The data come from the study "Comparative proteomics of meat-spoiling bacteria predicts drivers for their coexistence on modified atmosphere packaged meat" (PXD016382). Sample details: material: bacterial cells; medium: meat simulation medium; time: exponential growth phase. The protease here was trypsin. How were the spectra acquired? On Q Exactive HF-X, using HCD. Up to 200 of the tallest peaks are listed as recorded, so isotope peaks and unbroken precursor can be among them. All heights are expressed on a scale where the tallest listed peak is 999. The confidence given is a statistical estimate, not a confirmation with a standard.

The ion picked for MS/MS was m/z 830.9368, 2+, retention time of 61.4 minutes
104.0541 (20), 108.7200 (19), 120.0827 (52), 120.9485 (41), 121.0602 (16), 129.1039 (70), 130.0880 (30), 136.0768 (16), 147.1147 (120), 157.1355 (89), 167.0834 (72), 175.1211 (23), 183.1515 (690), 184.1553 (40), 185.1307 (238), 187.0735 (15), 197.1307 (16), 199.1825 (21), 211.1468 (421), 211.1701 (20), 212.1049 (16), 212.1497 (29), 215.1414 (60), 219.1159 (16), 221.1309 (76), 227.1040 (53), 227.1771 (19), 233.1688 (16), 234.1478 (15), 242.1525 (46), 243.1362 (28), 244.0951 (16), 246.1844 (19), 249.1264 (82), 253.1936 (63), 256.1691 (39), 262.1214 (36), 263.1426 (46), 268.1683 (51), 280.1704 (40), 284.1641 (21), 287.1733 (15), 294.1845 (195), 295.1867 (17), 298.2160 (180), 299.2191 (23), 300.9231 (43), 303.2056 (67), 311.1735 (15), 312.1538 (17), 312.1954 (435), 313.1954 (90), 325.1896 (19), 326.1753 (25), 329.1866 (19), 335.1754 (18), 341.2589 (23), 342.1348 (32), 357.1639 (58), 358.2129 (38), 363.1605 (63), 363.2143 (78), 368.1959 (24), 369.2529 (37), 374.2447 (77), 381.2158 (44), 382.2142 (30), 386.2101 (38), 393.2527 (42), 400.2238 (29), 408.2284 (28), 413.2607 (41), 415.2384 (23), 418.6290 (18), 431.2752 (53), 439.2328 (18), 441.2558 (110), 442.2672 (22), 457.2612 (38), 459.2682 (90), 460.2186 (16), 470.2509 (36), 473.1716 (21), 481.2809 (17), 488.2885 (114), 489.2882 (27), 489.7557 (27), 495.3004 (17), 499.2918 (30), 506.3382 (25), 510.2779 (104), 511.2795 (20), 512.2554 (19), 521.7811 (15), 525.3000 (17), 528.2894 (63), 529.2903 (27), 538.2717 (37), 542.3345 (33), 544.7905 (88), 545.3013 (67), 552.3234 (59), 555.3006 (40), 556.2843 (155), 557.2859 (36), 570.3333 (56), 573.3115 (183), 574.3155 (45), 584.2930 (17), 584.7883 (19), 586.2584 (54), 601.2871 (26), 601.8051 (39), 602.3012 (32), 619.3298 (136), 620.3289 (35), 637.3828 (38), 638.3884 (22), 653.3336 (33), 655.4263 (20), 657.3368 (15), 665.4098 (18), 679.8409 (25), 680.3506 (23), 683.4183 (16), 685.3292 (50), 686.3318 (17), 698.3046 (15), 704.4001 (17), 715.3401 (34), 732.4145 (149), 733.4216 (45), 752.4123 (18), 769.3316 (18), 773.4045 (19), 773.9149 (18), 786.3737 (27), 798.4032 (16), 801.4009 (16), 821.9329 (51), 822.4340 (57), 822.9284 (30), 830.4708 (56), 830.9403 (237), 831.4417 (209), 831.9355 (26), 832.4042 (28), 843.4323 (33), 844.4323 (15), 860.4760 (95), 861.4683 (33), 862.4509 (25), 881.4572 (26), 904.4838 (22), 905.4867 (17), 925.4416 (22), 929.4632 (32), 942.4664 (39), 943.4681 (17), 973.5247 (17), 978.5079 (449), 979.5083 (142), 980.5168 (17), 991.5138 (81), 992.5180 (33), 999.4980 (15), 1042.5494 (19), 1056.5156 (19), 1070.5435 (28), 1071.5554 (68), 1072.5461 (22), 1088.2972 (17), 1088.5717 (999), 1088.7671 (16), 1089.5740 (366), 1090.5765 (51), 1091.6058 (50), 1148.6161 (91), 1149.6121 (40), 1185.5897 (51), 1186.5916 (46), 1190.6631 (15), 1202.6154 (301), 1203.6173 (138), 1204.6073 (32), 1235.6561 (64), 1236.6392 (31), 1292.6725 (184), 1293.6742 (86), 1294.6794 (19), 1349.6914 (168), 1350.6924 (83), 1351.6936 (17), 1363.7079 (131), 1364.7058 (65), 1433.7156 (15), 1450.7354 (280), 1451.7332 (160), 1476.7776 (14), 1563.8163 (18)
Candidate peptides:
1) PITFNPMQLMNAGVK, very strong
Molecular formula: C74H121N19O20S2
Matched intensity: 60%
Bonds covered: 14 of 14
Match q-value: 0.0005
Order not fixed by the main ion series: none
Identified fragments:
1088.57,y10
183.15,a2
312.20,b3
211.15,b2
1089.57,y10 M+1
1202.62,y11
1450.74,y13
830.94,prec++
831.44,prec++ M+1
294.18,b3-H2O
573.31,b5
1349.69,y12
1451.73,y13 M+1
556.28,b5-NH3
732.41,y7
1203.62,y11 M+1
619.33,y6
147.11,y1
488.29,y5
441.26,b4-H2O
860.48,y8
313.20,b3 M+1
459.27,b4
544.79,y10++
1350.69,y12 M+1
249.13,int. TF
991.51,y9
374.24,y4
221.13,int. TF-CO
129.10,y1-H2O
1071.56,y10-NH3
303.21,y3
215.14,int. IT
357.16,int. PMQ
822.43,prec-NH3++
120.08,Imm-F
821.93,prec-H2O++
1090.58,y10 M+2
1185.59,y11-NH3
242.15,int. QL
1186.59,y11-NH3 M+1
574.32,b5 M+1
733.42,y7 M+1
555.30,b5-H2O
184.16,a2 M+1
601.81,y11++
557.29,b5-NH3 M+1
262.12,int. FN
470.25,int. PMQL
620.33,y6 M+1
715.34,int. PMQLMN
653.33,b6-NH3
992.52,y9 M+1
929.46,b8
602.30,y11++ M+1
130.09,y1-NH3
822.93,prec-NH3++ M+1
212.15,b2 M+1
489.29,y5 M+1
601.29,int. PMQLM
104.05,Imm-M
246.18,y2
1042.55,b9
773.40,y14-H2O++
1563.82,y14
1351.69,y12 M+2
295.19,b3-H2O M+1
197.13,int. IT-H2O
212.10,int. NP
801.40,b7
1433.72,y13-NH3